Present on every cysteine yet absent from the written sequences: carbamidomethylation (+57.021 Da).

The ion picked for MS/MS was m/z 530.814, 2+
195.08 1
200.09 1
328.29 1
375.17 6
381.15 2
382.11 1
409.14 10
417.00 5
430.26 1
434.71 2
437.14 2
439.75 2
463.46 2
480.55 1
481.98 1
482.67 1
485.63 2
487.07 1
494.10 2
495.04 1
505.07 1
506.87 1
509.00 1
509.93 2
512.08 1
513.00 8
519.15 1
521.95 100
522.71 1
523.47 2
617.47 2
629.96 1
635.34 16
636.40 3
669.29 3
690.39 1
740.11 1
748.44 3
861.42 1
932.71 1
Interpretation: QALILFAER (99%)
Formula: C49H81N13O13
Calculated mass: 1059.6077 Da
Cleavages seen: 3 of 8
Measured neutral mass: 1059.613 Da
Residues whose order the peaks leave open: Q1-L3, L5-F6, A7-R9
Peak annotations: 375.17 y3+; 409.14 b4-NH3+; 521.95 parent-H2O++; 635.34 y5+; 636.40 y5+ isotope; 669.29 b6-NH3+; 748.44 y6+

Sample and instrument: Source species: Trypanosoma brucei. Experimental condition: material: cell lysate; treatment: affinity pull-down with TbUMSBP2 bait; extract: high-salt eluate, SDS-PAGE gel band, tryptic digest. The digestion used trypsin. The instrument was LTQ Orbitrap, and the fragmentation method was CID. Low-resolution MS/MS; allow 0.5 m/z on fragment masses.